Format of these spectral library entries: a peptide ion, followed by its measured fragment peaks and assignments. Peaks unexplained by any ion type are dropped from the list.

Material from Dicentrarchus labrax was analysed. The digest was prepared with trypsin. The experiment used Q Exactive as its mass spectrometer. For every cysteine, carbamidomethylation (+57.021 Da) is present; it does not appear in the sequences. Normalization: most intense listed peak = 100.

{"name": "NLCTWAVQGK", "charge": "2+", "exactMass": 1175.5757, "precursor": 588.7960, "Mz": [84.0449, 84.0813, 86.0969, 87.0558, 101.0713, 129.1022, 130.0862, 133.0430, 147.1127, 159.0915, 200.1391, 204.1342, 228.1341, 258.1234, 262.0852, 288.1346, 314.1820, 315.1656, 332.1923, 359.1709, 388.1638, 431.2607, 448.1641, 502.2977, 519.2010, 688.3760, 789.4246, 949.4537], "i": [8, 20, 77, 4, 9, 37, 9, 22, 16, 7, 100, 15, 23, 4, 5, 4, 12, 16, 23, 8, 10, 18, 6, 21, 7, 20, 17, 16], "label": ["Imm-Q-NH3", "Imm-K-NH3", "Imm-L/I", "a1+", "Imm-Q", "y1-H2O+", "y1-NH3+", "Imm-C(cam)", "y1+", "Imm-W", "a2+", "y2+", "b2+", "int. WA", "int. CT", "int. TW", "y3-H2O+", "y3-NH3+", "y3+", "int. TWA", "b3+", "y4+", "int. CTW", "y5+", "int. CTWA", "y6+", "y7+", "y8+"]}
Chance of being right: 99%

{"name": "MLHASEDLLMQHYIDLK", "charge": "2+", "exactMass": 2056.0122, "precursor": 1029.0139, "Mz": [181.1088, 209.1033, 260.1968, 364.1793, 375.2240, 382.1902, 453.2277, 488.3094, 651.3712, 784.3279, 897.4152, 899.4120, 906.9545, 1010.4976, 1047.5280, 1160.6097, 1269.5951, 1604.7965, 1605.7939], "i": [23, 35, 30, 14, 19, 100, 42, 13, 32, 25, 23, 15, 28, 20, 17, 15, 17, 24, 28], "label": ["int. HA-CO", "int. HA", "y2+", "b3-H2O+", "y3+", "b3+", "b4+", "y4+", "y5+", "b7+", "b8+", "b15++", "y15++", "b9+", "y8+", "y9+", "b11+", "y13+", "y13+ isotope"]}
Chance of being right: 99%

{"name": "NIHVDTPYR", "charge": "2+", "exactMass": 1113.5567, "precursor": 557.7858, "Mz": [86.0970, 110.0716, 136.0756, 175.1189, 200.1395, 209.1394, 223.1551, 237.1346, 251.1499, 347.1827, 365.1929, 444.2220, 536.2831, 651.3088, 662.3256, 750.3772, 887.4347], "i": [81, 100, 20, 23, 33, 19, 18, 11, 19, 19, 18, 36, 31, 30, 9, 29, 14], "label": ["Imm-L/I", "Imm-H", "Imm-Y", "y1+", "a2+", "int. HV-CO", "int. IH-CO", "int. HV", "int. IH", "b3-H2O+", "b3+", "y7++", "y4+", "y5+", "b6-H2O+", "y6+", "y7+"]}
Chance of being right: 99%